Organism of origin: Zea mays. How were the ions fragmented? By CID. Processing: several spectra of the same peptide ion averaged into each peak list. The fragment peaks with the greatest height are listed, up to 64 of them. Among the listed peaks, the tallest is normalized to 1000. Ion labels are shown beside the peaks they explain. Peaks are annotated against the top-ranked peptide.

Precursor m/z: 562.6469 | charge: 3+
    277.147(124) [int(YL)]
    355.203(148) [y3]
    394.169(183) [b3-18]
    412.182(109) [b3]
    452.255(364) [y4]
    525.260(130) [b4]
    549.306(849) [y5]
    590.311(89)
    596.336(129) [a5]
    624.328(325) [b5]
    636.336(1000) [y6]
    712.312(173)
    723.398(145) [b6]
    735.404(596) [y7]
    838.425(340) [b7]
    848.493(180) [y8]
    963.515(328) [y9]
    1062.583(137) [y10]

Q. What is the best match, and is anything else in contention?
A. FTYLVVDIVSPPHAK
Assignment confidence: 99%

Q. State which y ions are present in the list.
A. y3, y4, y5, y6, y7, y8, y9 and y10.